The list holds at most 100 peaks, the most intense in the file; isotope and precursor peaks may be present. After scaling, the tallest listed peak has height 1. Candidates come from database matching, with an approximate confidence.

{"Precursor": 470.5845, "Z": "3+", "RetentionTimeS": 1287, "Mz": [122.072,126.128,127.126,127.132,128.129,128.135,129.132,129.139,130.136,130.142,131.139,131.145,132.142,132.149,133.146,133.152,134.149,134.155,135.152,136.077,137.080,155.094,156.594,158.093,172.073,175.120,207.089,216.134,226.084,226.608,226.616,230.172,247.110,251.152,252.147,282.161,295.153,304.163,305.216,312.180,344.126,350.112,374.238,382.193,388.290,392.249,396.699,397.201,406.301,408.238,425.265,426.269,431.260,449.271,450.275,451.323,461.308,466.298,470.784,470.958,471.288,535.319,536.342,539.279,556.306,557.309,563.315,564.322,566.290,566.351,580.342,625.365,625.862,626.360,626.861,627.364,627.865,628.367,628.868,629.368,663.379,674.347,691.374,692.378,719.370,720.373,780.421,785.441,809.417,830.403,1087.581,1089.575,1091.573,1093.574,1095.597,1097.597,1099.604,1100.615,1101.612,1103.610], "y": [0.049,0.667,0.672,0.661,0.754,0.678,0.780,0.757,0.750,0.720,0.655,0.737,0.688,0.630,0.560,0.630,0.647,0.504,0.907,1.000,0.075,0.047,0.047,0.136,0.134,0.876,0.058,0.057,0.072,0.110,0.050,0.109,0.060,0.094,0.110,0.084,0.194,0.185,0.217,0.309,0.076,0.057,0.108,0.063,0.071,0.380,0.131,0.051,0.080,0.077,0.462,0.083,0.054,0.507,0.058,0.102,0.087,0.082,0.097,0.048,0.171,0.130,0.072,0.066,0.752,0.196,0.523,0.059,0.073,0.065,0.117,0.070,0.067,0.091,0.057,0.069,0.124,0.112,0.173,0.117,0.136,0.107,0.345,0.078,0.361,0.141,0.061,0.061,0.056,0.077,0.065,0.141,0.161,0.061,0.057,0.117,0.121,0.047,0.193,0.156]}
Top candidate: (tmtpro)-SGNQYMLHR
Probability correct: 0.99
Chemical formula: C54[13C]7H97N17[15N]2O17S
Precursor mass error: +7.8 ppm
Intensity explained: 81%
Bond coverage: 8 of 8
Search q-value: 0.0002
Precursor neutral mass: 1408.732 Da
Annotated peaks: 126.13 [reporter ion] | 127.13 [reporter ion] | 127.13 [reporter ion] | 128.13 [reporter ion] | 128.14 [reporter ion] | 129.13 [reporter ion] | 129.14 [reporter ion] | 130.14 [reporter ion] | 130.14 [reporter ion] | 131.14 [reporter ion] | 131.15 [reporter ion] | 132.14 [reporter ion] | 132.15 [reporter ion] | 133.15 [reporter ion] | 133.15 [reporter ion] | 134.15 [reporter ion] | 134.16 [reporter ion] | 135.15 [reporter ion] | 136.08 [imm Y] | 137.08 [imm Y M+1] | 156.59 [y2++] | 158.09 [y1-NH3] | 172.07 [internal-GN] | 175.12 [y1] | 251.15 [internal-LH] | 295.15 [y2-NH3] | 305.22 [whole tag] | 312.18 [y2] | 382.19 [internal-MLH] | 392.25 [b1] | 408.24 [y3-NH3] | 425.27 [y3] | 426.27 [y3 M+1] | 431.26 [b2-H2O] | 449.27 [b2] | 450.28 [b2 M+1] | 535.32 [a3] | 539.28 [y4-NH3] | 556.31 [y4] | 557.31 [y4 M+1] | 563.32 [b3] | 564.32 [b3 M+1] | 663.38 [a4] | 674.35 [b4-NH3] | 691.37 [b4] | 692.38 [b4 M+1] | 719.37 [y5] | 720.37 [y5 M+1] | 830.40 [y6-NH3]

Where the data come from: Species sampled: Mus musculus. Neocortex tissue fractions run on short gels, in-gel trypsin digestion, TMT 18-plex labelling, pooling, basic pH reverse phase fractionation, nano C18 LC-MS/MS (90 min gradient) in data-dependent HCD mode on an Orbitrap. Digestion was done with trypsin. Note that the data were acquired on Orbitrap Exploris 480 with HCD fragmentation.